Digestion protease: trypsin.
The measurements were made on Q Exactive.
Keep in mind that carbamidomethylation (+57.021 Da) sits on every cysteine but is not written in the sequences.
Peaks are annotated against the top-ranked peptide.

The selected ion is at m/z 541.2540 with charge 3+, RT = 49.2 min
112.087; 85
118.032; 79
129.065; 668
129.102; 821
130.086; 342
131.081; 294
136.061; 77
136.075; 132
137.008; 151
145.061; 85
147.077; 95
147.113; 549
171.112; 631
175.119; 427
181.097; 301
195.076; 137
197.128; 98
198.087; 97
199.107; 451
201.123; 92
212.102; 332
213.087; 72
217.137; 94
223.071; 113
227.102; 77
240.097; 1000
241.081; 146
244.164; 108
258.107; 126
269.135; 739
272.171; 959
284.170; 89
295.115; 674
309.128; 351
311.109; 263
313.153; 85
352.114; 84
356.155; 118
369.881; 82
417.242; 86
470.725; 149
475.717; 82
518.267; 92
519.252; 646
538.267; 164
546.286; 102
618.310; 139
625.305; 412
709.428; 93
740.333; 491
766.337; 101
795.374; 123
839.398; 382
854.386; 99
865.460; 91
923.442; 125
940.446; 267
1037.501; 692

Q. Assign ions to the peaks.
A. 112.087 immonium R-NH3 | 171.112 int. PT-CO | 175.119 y1+ | 181.097 int. PT-H2O | 199.107 int. PT | 201.123 int. TV | 227.102 int. EP | 240.097 b2-H2O+ | 241.081 b2-NH3+ | 258.107 b2+ | 272.171 y2+ | 313.153 y5++ | 470.725 y8++ | 519.252 y9++ | 538.267 y4+ | 618.310 y11++ | 625.305 y5+ | 740.333 y6+ | 839.398 y7+ | 940.446 y8+ | 1037.501 y9+

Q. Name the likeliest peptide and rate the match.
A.
- EQEPTPTVDSHEPR (prob. 99%)

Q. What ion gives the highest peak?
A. The peak at m/z 240.097 is b2-H2O+: the first 2 residues (EQ), charge 1+ after loss of water.